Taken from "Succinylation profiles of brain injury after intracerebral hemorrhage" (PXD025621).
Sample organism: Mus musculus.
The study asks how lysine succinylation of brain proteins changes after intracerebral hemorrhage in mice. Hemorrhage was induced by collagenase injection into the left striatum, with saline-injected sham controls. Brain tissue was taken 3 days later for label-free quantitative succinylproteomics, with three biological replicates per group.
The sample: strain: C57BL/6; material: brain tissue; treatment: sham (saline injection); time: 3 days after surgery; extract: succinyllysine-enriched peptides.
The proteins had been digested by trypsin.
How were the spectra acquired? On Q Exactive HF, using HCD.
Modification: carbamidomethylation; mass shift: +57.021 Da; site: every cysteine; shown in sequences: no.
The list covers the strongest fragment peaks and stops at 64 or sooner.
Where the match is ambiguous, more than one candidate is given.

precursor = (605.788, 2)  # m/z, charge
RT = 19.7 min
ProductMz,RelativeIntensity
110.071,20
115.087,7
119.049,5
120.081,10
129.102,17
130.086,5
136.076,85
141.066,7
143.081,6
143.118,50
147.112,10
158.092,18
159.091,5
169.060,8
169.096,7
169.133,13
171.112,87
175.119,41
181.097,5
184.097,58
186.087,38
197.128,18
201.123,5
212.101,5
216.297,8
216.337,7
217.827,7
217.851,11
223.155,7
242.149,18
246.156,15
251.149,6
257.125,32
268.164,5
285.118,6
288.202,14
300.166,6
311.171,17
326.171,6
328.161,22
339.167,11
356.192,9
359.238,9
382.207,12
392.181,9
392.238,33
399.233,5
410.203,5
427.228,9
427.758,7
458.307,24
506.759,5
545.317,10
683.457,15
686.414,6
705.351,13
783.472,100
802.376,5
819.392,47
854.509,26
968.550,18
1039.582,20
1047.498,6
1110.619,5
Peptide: YK(succ)NCWLAR
Reliability: 0.99
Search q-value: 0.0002
From protein: Phosphoenolpyruvate carboxykinase [GTP], mitochondrial (Pck2, Q8BH04)
Position in protein: 89-96
Taxon: Mus musculus
Neutral mass: 1209.561 Da
Stretches of unproven order: none
Interpreted peaks: 136.08 -> imm. Y; 819.39 -> y6; 175.12 -> y1; 158.09 -> y1-NH3; 246.16 -> y2; 705.35 -> y5; 545.32 -> y4; 359.24 -> y3; 392.18 -> b2; 1047.50 -> y7; 802.38 -> y6-NH3; 159.09 -> imm. W; 410.20 -> y6²⁺